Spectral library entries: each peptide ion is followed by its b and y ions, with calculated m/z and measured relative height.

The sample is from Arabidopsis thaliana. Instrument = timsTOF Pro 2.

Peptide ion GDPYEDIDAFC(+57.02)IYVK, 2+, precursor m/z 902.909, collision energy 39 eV
409.245 = 402 "y3"
522.329 = 532 "y4"
562.214 = 611 "b5"
677.241 = 654 "b6"
682.359 = 618 "y5"
790.325 = 611 "b7"
829.428 = 999 "y6"
900.465 = 783 "y7"
976.389 = 798 "b9"
1015.492 = 970 "y8"
1128.576 = 575 "y9"
1243.603 = 460 "y10"

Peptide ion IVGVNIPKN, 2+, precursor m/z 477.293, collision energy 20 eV
270.181 = 999 "b3"
358.208 = 730 "y3"
471.293 = 49 "y4"
585.336 = 412 "y5"
684.404 = 121 "y6"
741.425 = 790 "y7"
840.494 = 340 "y8"

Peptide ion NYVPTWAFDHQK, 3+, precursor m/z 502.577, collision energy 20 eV
278.114 = 999 "b2"
337.666 = 603 "y5++"
377.182 = 515 "b3"
412.230 = 315 "y3"
527.257 = 307 "y4"
565.275 = 442 "y9++"
614.809 = 361 "y10++"
674.326 = 230 "y5"
745.363 = 258 "y6"
931.442 = 315 "y7"
1032.490 = 438 "y8"
1129.542 = 234 "y9"

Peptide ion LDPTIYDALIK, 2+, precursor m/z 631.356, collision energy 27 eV
427.219 = 879 "b4"
559.345 = 864 "y5"
722.408 = 443 "y6"
835.492 = 481 "y7"
936.540 = 999 "y8"
1033.593 = 428 "y9"

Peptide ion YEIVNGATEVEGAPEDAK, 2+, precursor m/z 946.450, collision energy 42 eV
293.113 = 999 "b2"
333.177 = 673 "y3"
406.197 = 781 "b3"
505.266 = 904 "b4"
559.272 = 741 "y5"
630.309 = 503 "y6"
687.331 = 578 "y7"
816.373 = 700 "y8"
915.442 = 272 "y9"
1044.484 = 306 "y10"
1145.532 = 421 "y11"
1216.569 = 279 "y12"
1273.591 = 469 "y13"

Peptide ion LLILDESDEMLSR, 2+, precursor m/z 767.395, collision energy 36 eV
340.259 = 953 "b3"
506.276 = 358 "y4"
635.318 = 605 "y5"
750.345 = 412 "y6"
784.445 = 733 "b7"
837.377 = 733 "y7"
966.420 = 687 "y8"
1081.447 = 541 "y9"
1194.531 = 999 "y10"
1307.615 = 935 "y11"

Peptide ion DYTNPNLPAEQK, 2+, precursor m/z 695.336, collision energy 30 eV
380.145 = 594 "b3"
494.188 = 564 "b4"
572.304 = 702 "y5"
799.431 = 524 "y7"
818.368 = 415 "b7"
896.484 = 989 "y8"
986.458 = 860 "b9"
1010.527 = 999 "y9"
1111.574 = 465 "y10"